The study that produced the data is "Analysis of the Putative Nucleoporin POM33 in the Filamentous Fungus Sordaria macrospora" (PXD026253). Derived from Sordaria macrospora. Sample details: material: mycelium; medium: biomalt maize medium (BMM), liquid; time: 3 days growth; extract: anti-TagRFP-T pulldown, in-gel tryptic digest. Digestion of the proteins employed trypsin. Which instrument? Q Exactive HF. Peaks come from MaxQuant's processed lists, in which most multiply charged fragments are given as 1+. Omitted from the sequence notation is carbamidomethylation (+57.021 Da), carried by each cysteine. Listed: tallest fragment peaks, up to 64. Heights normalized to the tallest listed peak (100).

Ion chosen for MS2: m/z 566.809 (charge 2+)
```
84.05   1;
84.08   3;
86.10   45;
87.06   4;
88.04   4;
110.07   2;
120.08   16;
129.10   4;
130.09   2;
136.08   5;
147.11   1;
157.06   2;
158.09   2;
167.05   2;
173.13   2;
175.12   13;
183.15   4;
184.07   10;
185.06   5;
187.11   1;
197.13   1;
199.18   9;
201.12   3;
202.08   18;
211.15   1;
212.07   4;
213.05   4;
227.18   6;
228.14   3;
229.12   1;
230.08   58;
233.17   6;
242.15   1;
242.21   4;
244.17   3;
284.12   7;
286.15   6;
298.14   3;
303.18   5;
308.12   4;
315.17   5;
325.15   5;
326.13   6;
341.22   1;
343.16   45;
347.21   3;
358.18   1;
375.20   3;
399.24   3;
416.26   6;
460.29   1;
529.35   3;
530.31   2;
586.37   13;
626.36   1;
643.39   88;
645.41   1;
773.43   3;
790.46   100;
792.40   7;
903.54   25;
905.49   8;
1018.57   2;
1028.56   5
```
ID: NDLFGGLIQR 99%
PTMs: none
Elemental formula: C50H81N15O15
Theoretical neutral mass: 1131.6037 Da
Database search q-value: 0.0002
Organism: Sordaria macrospora
Observed mass: 1131.603 Da
Assigned peaks:
175.12: y1
303.18: y2
416.26: y3
529.35: y4
586.37: y5
643.39: y6
790.46: y7
903.54: y8
1018.57: y9
230.08: b2
343.16: b3
158.09: y1-NH3
286.15: y2-NH3
399.24: y3-NH3
626.36: y6-NH3
773.43: y7-NH3
212.07: b2-H2O
213.05: b2-NH3
325.15: b3-H2O
326.13: b3-NH3
87.06: a1
202.08: a2
315.17: a3
199.18: int. LI-CO
201.12: int. DL-CO
227.18: int. LI
228.14: int. GGL
229.12: int. DL
242.15: int. IQ
341.22: int. GGLI
375.20: int. LFGG
84.05: imm Q-NH3
86.10: imm L/I
88.04: imm D
120.08: imm F